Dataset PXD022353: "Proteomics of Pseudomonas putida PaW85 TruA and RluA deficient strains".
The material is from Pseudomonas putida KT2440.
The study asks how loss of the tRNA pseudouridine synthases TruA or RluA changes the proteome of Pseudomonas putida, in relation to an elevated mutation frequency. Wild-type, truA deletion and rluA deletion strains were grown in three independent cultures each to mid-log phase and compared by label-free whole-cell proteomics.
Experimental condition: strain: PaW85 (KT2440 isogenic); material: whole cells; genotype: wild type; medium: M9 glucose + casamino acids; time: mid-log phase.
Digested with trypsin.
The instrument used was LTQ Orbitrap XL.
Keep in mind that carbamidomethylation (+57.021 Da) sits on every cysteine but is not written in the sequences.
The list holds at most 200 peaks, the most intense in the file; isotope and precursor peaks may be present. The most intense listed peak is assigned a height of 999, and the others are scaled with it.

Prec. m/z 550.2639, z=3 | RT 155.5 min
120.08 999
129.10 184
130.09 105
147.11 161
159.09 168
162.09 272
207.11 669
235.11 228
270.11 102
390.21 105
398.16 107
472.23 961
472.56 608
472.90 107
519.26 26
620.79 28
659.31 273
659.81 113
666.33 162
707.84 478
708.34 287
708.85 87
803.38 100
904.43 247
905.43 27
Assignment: FSPGDQITHFEGWK
Assignment confidence: 99%
Mods: none
Molecular formula: C77H105N19O22
Monoisotopic mass: 1647.7682 Da
Share of listed intensity explained: 95%
Species: Pseudomonas putida
Order not shown by the fragments: F1-S2, G4-I7, G12-W13
Identified fragments: 147.11 y1, 390.21 y3, 519.26 y4, 666.33 y5, 803.38 y6, 904.43 y7, 659.31 y11++, 707.84 y12++, 472.23 y12+++, 235.11 b2, 129.10 y1-H2O, 130.09 y1-NH3, 207.11 a2, 270.11 internal PGD, 398.16 internal PGDQ, 120.08 immonium F, 159.09 immonium W, 472.56 y12+++ isotope, 472.90 y12+++ 2nd isotope, 659.81 y11++ isotope, 708.34 y12++ isotope, 708.85 y12++ 2nd isotope, 905.43 y7 isotope